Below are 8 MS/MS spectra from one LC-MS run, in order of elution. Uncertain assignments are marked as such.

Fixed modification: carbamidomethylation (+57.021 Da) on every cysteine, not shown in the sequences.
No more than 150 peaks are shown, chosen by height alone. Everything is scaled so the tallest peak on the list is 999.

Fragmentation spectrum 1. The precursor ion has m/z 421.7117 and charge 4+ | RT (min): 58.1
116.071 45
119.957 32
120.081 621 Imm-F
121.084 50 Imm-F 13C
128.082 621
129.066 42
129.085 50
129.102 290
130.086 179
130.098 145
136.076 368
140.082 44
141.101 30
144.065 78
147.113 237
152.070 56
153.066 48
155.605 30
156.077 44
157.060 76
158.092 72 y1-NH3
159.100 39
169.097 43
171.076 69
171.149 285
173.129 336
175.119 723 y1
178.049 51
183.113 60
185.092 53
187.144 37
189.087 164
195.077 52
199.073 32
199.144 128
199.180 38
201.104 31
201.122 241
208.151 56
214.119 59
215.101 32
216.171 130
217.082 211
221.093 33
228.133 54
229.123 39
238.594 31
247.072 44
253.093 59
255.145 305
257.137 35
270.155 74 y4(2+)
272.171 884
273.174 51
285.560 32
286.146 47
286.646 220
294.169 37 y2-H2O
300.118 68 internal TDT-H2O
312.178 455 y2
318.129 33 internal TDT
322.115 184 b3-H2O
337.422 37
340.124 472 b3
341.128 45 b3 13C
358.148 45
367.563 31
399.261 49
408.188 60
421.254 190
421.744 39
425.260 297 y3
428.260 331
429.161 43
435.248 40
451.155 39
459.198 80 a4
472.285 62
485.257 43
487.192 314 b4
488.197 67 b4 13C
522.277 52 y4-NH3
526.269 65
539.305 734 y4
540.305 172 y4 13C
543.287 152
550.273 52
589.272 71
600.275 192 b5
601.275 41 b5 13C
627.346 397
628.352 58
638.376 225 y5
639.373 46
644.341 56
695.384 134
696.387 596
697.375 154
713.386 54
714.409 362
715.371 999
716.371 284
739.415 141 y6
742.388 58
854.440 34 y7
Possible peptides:
* SDHFIQTDTVNLHR at M+1, probability 99%
Neutral mass: 1682.818 Da (M+1 peak) | Order taken from the database: S1-H3, Q6-T7

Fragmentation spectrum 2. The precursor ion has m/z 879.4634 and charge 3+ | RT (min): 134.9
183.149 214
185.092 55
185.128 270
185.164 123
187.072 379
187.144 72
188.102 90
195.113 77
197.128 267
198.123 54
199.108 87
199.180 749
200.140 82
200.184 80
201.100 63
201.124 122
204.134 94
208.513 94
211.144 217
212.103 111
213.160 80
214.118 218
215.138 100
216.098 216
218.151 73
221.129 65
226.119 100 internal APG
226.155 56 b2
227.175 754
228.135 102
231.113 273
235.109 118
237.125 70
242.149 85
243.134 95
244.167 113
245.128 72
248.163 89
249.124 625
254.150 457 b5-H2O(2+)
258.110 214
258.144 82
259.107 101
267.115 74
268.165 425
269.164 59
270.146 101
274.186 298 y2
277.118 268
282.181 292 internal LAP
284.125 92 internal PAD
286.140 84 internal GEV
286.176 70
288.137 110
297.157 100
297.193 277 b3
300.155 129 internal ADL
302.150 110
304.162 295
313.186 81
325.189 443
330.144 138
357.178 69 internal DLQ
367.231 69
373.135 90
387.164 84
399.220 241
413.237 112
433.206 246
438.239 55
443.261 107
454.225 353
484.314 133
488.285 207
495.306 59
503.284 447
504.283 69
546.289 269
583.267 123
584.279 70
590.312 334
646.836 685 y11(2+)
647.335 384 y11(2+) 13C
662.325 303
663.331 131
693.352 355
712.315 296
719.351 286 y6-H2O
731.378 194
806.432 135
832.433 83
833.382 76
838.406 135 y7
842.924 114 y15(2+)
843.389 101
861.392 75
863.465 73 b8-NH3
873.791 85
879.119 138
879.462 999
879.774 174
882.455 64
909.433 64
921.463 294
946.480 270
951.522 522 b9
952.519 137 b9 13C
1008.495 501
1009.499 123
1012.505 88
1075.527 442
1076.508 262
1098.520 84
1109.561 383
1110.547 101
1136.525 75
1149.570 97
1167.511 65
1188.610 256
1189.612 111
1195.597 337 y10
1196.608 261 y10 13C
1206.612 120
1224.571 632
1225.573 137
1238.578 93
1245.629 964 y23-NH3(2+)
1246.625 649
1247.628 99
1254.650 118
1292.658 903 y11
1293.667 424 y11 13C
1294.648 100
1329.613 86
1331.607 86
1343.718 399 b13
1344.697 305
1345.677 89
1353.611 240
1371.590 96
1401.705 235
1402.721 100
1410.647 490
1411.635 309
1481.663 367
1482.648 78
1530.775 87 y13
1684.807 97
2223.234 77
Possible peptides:
* KPADLQNLAPGTHPPFITYNGEVR at M+1, probability 65%
Neutral mass: 2635.368 Da (M+1 peak)

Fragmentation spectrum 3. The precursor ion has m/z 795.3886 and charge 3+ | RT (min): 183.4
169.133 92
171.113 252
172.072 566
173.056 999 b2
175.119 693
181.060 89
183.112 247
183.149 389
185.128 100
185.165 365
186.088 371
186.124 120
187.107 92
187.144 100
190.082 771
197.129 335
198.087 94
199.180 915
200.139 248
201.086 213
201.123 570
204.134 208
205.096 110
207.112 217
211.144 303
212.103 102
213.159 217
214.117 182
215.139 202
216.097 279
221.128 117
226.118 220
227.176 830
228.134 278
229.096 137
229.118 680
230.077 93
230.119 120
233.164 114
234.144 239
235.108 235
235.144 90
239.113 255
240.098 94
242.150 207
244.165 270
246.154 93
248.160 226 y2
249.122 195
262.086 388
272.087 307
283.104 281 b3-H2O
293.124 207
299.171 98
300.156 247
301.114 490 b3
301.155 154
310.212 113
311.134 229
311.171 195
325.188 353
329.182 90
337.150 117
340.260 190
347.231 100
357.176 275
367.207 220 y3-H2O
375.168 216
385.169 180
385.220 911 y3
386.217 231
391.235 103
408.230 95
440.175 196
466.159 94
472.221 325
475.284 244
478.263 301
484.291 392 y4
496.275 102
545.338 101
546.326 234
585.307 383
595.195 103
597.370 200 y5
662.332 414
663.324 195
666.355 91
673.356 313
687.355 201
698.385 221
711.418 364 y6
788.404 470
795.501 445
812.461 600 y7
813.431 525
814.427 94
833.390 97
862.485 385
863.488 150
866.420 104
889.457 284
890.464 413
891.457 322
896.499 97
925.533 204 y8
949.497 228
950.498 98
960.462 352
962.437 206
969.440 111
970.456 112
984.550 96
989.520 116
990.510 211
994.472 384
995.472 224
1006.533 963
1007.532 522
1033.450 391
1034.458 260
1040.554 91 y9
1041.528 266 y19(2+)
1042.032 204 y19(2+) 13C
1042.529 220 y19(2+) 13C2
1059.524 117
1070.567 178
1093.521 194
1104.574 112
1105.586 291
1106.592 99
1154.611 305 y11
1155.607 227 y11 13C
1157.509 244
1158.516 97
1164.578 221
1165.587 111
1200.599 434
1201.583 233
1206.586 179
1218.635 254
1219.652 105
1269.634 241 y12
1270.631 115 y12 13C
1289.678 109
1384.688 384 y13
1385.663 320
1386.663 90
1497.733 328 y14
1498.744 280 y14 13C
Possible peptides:
* DGQPLNM[Oxidation]ILDDGGDLTNLVHTK at M+2, probability 75%
* DGQPLN[Deamidated]M[Oxidation]ILDDGGDLTNLVHTK at M+1, probability 20%
The extra dalton could be deamidation or an isotope peak.
Neutral mass: 2383.144 Da (M+2 peak)

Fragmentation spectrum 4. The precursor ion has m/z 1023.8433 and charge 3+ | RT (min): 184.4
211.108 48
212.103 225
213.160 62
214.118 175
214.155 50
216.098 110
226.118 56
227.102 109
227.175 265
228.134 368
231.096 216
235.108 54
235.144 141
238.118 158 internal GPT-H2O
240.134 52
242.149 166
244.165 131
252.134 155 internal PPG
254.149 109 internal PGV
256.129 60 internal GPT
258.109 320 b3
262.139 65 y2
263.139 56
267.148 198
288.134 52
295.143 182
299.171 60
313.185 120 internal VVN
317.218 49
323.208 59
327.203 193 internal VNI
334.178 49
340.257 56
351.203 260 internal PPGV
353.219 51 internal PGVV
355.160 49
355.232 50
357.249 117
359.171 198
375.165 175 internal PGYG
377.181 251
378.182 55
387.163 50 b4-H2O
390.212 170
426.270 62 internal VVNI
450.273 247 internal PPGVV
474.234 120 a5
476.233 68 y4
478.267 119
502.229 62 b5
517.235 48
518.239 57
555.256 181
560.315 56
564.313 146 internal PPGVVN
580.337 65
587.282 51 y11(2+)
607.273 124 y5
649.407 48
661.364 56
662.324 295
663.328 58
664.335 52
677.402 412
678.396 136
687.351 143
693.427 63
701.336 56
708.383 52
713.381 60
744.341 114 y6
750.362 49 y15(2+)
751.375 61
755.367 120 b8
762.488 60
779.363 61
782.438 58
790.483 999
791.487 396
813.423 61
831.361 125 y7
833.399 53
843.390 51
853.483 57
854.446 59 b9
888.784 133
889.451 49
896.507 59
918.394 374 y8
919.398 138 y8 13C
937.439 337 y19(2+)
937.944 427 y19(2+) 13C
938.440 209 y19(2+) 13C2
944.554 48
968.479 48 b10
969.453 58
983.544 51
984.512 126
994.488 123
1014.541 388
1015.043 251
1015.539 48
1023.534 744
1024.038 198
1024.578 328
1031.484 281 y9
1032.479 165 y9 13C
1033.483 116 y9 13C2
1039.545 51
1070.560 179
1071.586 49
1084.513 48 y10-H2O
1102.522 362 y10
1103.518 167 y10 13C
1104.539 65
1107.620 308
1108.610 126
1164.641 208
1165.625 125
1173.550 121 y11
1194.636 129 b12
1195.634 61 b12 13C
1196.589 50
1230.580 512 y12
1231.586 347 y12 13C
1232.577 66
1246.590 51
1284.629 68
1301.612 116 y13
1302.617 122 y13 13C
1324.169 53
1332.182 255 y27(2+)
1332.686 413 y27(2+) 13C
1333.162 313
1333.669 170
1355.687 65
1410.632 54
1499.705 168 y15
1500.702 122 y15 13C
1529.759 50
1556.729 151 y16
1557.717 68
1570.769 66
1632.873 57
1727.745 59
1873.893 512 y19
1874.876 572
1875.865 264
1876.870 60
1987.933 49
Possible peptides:
* EAGFPPGVVNIIPGYGPTAGAAISSHMDVDK at M+2, probability 90%
* EAGFPPGVVN[Deamidated]IIPGYGPTAGAAISSHMDVDK at M+1, probability 10%
The extra dalton could be deamidation or an isotope peak.
Neutral mass: 3068.508 Da (M+2 peak) | Order taken from the database: E1-G3, P6-V8, P13-Y15, P17-T18, D28-V29, D30-K31

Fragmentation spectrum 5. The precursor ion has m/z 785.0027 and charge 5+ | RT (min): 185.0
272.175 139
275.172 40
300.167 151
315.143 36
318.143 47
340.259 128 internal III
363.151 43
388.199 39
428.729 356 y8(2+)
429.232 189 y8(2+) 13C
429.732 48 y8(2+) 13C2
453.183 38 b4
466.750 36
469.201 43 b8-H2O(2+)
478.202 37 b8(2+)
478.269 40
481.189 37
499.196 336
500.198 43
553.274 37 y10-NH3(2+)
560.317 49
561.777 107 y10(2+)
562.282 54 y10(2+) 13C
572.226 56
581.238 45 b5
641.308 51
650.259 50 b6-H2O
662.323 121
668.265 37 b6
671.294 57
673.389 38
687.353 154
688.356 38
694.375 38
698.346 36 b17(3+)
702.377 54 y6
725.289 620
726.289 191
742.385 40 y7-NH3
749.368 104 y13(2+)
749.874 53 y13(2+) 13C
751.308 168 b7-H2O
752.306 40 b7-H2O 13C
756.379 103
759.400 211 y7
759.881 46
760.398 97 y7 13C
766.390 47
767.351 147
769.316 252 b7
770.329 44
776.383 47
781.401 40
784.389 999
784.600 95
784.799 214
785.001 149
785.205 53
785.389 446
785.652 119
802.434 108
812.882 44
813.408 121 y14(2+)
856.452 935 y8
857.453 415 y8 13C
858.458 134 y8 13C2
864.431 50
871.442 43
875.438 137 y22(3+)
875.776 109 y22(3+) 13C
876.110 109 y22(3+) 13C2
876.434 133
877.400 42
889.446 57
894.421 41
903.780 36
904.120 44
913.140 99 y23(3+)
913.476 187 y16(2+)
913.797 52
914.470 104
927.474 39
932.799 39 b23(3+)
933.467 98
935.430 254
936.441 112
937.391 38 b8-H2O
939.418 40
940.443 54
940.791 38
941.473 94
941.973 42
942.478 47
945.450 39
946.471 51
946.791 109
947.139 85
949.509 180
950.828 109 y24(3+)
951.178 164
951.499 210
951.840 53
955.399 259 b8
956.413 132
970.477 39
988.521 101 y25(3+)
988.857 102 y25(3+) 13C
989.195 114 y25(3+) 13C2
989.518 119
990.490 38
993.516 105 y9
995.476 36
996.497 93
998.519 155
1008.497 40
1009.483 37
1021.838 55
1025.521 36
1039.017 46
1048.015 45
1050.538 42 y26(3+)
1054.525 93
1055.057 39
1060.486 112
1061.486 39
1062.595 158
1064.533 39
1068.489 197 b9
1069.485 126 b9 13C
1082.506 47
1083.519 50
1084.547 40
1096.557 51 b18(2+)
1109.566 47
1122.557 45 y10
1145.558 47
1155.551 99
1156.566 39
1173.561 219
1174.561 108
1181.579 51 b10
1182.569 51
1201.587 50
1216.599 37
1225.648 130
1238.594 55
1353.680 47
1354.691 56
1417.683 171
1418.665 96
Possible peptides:
* HNNSQSTWIIIHNRIYDVTKFLDEHPGGEEVLR at M+3, probability 98%
Neutral mass: 3919.977 Da (M+3 peak) | Order taken from the database: H1-S4, H12-D17, F21-D23, G28-R33

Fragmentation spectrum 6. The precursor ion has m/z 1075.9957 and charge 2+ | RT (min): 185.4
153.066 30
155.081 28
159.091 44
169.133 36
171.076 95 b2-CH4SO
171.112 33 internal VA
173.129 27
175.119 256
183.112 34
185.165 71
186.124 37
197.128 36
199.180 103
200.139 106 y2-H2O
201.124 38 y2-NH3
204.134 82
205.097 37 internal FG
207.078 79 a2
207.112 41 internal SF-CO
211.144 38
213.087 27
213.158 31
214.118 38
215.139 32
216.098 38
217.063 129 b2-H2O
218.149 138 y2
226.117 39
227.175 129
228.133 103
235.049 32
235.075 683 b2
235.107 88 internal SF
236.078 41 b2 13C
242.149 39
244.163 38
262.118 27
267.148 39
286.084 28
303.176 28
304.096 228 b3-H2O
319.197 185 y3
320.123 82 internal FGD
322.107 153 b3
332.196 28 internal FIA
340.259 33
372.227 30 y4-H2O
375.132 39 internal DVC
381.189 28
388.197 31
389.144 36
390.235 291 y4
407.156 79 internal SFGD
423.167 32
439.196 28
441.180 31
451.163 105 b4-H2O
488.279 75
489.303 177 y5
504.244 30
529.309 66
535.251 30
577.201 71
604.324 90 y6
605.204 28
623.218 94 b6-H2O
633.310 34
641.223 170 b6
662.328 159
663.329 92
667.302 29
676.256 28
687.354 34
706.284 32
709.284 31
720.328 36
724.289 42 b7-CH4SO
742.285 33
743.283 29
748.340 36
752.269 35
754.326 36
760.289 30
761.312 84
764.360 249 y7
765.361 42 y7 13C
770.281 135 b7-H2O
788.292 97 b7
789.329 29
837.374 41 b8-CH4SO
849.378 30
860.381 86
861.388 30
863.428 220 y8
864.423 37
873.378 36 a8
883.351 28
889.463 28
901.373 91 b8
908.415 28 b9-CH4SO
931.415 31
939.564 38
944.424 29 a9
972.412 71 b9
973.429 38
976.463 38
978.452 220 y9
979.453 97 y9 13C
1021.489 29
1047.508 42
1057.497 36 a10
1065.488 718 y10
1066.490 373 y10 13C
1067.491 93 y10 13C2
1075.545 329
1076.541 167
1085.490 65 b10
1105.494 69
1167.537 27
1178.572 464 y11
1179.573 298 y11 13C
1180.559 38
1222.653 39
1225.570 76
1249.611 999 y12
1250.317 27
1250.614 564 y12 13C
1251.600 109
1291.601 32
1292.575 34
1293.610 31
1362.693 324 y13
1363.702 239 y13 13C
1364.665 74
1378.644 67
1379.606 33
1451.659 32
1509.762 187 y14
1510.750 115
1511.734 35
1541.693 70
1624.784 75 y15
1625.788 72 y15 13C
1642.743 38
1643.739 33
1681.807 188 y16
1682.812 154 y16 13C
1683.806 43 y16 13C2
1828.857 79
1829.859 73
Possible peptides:
* M[Oxidation]SSFGDFIALSDVCDVATAK at M+1, probability 99%
Neutral mass: 2149.977 Da (M+1 peak) | Order taken from the database: M1-S2, A19-K20

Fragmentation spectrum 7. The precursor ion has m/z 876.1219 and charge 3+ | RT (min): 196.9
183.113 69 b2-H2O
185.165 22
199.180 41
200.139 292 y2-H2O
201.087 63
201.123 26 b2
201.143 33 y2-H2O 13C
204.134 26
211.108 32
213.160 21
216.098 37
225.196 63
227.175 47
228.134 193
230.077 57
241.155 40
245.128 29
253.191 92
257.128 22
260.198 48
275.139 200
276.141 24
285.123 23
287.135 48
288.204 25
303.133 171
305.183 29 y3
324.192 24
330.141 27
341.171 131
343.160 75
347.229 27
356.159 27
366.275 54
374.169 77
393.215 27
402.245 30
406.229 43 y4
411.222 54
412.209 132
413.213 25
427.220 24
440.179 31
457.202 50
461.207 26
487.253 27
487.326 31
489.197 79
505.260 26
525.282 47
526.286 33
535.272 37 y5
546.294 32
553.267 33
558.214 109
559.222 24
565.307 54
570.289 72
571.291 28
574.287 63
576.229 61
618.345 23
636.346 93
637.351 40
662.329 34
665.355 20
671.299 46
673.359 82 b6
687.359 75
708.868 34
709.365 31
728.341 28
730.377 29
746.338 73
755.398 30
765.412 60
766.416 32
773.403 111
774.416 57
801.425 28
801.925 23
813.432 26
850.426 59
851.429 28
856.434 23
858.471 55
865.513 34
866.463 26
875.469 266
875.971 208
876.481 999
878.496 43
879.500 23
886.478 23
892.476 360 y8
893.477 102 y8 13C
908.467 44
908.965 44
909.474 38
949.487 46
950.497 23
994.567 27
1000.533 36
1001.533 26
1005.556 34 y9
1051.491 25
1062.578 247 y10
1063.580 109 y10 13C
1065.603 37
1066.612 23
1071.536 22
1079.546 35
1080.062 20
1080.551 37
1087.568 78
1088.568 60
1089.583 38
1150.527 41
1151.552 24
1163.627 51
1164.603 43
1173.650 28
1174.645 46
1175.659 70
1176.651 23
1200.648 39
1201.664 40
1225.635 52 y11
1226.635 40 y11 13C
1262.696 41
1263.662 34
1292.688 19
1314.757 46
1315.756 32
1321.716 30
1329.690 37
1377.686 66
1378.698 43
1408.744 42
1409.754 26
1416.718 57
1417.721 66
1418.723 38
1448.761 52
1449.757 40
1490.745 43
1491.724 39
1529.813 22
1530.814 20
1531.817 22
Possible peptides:
* TVDTKQAQ[Deamidated]ELAKSYGIPFIETSAK, probability 45%
* TVDTKQ[Deamidated]AQELAKSYGIPFIETSAK, probability 25%
* TVDTKQAQELAKSYGIPFIETSAK at M+1, probability 15%
The extra dalton could be deamidation or an isotope peak.
Neutral mass: 2625.344 Da

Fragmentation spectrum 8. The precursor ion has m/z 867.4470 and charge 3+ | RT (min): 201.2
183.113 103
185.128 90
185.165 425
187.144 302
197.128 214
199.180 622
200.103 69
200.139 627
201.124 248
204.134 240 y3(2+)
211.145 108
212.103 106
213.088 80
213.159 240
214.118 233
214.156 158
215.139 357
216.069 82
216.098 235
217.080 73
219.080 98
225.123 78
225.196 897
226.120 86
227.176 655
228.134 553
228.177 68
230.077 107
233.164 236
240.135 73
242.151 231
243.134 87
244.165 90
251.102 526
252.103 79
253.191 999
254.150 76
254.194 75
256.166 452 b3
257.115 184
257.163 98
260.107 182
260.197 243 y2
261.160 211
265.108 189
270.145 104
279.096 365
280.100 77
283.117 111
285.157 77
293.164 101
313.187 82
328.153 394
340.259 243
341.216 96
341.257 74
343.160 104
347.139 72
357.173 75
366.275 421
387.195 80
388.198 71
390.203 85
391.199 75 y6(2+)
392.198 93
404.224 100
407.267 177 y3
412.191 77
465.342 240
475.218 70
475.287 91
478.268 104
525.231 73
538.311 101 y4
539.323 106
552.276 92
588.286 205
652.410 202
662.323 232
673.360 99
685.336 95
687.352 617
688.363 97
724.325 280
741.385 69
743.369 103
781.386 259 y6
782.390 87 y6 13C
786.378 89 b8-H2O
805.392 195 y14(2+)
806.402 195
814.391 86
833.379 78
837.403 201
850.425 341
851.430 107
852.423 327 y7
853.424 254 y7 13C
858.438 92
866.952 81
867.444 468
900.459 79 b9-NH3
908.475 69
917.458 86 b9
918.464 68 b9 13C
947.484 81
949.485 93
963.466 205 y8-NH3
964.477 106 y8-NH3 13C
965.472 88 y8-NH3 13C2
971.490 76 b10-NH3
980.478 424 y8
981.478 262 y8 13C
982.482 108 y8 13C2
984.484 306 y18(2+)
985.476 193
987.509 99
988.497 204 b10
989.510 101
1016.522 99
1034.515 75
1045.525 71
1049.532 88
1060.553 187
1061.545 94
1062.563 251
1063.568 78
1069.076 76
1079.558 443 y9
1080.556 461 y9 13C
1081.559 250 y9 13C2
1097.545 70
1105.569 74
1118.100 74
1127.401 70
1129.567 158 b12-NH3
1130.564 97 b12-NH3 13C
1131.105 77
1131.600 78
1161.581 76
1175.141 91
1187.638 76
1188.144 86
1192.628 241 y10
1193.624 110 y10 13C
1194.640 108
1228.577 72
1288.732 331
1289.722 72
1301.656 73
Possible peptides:
* AAIINM[Oxidation]SSLAASMQLVQANEMFLK at M+3, probability 98%
Neutral mass: 2599.319 Da (M+3 peak) | Order taken from the database: A1-I3, I4-M6, S7-L9, A11-Q14, N19-E20, L23-K24

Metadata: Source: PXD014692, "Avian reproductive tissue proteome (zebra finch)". Source organism: Taeniopygia guttata. Experimental condition: run type: fraction series; extract: RIPA buffer protein extract, SDS-PAGE in-gel tryptic digest. The digestion used trypsin. Which instrument and fragmentation? Q Exactive and HCD.